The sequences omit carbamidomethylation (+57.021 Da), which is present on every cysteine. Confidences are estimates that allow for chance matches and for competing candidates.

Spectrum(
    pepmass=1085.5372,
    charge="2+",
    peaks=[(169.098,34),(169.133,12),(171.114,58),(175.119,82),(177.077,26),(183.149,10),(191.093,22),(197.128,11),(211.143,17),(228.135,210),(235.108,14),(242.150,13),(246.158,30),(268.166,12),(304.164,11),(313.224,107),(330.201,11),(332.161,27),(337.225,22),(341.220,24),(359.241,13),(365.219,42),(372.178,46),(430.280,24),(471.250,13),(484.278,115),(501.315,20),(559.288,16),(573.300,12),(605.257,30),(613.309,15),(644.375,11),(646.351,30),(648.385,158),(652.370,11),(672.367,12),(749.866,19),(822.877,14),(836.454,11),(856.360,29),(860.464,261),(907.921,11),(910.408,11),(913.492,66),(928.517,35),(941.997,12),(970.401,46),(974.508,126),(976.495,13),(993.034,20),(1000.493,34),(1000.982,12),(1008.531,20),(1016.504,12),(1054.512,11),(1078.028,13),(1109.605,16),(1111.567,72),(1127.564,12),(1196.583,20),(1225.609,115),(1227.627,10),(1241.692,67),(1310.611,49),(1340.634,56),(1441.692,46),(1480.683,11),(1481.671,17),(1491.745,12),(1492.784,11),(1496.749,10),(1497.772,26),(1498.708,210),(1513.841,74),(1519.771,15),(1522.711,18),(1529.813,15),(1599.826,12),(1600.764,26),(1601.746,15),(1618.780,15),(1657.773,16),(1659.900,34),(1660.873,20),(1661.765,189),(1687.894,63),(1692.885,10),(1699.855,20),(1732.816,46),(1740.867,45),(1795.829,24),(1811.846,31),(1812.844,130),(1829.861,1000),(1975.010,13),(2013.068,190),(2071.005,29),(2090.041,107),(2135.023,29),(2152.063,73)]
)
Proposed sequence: VAGLPAYGTDNHNPDFAAIAR [99%]
Mods: none | Chemical formula: C96H144N28O30 | Calculated monoisotopic mass: 2169.0603 Da | Error: -0.2 ppm | Explained intensity: 67% | Protein: Pyruvate dehydrogenase (Ubiquinone) (poxB, A0ABY3YVT6) | Position in protein: 476-496 | Measured neutral mass: 2169.060 Da | Order not fixed by the main ion series: P14-D15
What each peak is: 1829.86 -> y17, 860.46 -> y8, 1498.71 -> y14, 228.14 -> b3, 1661.77 -> y15, 648.39 -> y6, 1812.84 -> y17-NH3, 974.51 -> y9, 1225.61 -> y11, 313.22 -> a4, 175.12 -> y1, 1111.57 -> y10, 171.11 -> b2, 1340.63 -> y12, 1310.61 -> b13, 1732.82 -> y16, 1441.69 -> y13, 169.10 -> int PA, 1000.49 -> y19++, 1811.85 -> b18, 605.26 -> int PAYGTD, 246.16 -> y2, 2071.01 -> y20, 332.16 -> int PAY, 341.22 -> b4, 430.28 -> y4, 501.32 -> y5, 1196.58 -> b12, 749.87 -> y14++, 1522.71 -> b15, 1481.67 -> y14-NH3, 211.14 -> int LP, 613.31 -> y11++, 822.88 -> y15-NH3++, 235.11 -> int AY, 359.24 -> y3, 242.15 -> int AGL, 672.37 -> b7, 268.17 -> int GLP, 1480.68 -> y14-H2O, 644.38 -> a7, 183.15 -> int LP-CO

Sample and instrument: Source organism: Streptomyces rimosus subsp. rimosus. Recorded for this sample: material: cells. The peptides result from digestion with trypsin. The mass spectrometer used for acquisition was Q Exactive HF. Where isotope peaks gave a fragment's charge, it was converted to its singly charged m/z.